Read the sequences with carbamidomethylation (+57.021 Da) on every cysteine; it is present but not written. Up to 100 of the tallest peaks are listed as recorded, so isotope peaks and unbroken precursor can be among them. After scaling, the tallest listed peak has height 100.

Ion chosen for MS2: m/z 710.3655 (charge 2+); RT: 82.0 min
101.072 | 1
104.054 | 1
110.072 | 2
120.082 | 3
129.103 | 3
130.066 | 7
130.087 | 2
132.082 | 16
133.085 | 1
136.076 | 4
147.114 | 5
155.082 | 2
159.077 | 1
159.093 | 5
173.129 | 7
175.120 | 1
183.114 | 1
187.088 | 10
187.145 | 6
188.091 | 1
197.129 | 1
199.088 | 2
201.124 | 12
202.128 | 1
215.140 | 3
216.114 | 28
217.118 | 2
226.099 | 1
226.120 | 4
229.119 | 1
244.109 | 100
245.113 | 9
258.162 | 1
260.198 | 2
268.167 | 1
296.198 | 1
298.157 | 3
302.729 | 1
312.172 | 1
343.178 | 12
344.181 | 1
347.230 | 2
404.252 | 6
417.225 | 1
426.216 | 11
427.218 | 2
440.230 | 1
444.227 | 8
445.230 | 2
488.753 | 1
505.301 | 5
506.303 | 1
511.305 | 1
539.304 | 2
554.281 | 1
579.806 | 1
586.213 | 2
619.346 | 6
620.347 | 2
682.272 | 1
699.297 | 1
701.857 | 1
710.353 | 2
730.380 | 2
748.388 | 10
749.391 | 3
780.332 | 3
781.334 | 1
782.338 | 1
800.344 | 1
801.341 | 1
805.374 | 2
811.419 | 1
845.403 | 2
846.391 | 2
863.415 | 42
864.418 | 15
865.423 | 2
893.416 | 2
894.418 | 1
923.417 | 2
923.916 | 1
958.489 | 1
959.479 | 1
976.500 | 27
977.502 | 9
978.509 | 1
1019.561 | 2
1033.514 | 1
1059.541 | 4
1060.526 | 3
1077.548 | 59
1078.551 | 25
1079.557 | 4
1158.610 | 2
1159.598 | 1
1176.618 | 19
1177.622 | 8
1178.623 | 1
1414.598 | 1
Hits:
* GWVTIDENTGSIK, very high
Elemental formula: C62H98N16O22; Precursor error: +8.6 ppm; Intensity explained: 84%; Bond coverage: 11 of 12; Organism: Homo sapiens; Measured neutral mass: 1418.716 Da; Order not fixed by the main ion series: G1-W2
Matched peaks: 129.103: y1-H2O+, 130.087: y1-NH3+, 147.114: y1+, 159.077: internal-TG, 159.093: W immonium, 173.129: internal-VT-CO, 183.114: internal-VT-H2O, 187.145: internal-TI-CO, 197.129: internal-TI-H2O, 201.124: internal-VT, 202.128: internal-VT 13C, 215.140: internal-TI, 216.114: a2+, 217.118: a2+ 13C, 226.099: b2-H2O+, 229.119: internal-ID, 244.109: b2+, 245.113: b2+ 13C, 260.198: y2+, 343.178: b3+, 344.181: b3+ 13C, 347.230: y3+, 404.252: y4+, 426.216: b4-H2O+, 427.218: b4-H2O+ 13C, 444.227: b4+, 445.230: b4+ 13C, 488.753: y9++, 505.301: y5+, 506.303: y5+ 13C, 539.304: b5-H2O+, 579.806: y11-H2O++, 619.346: y6+, 620.347: y6+ 13C, 730.380: y7-H2O+, 748.388: y7+, 749.391: y7+ 13C, 845.403: y8-H2O+, 846.391: y8-NH3+, 863.415: y8+, 864.418: y8+ 13C, 865.423: y8+ 13C2, 958.489: y9-H2O+, 959.479: y9-NH3+, 976.500: y9+, 977.502: y9+ 13C, 978.509: y9+ 13C2, 1059.541: y10-H2O+, 1060.526: y10-NH3+, 1077.548: y10+, 1078.551: y10+ 13C, 1079.557: y10+ 13C2, 1158.610: y11-H2O+, 1159.598: y11-NH3+, 1176.618: y11+, 1177.622: y11+ 13C, 1178.623: y11+ 13C2

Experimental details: Source organism: Homo sapiens. The sample: material: saliva; clinical group: healthy; fraction: 4. Fragmentation technique: HCD.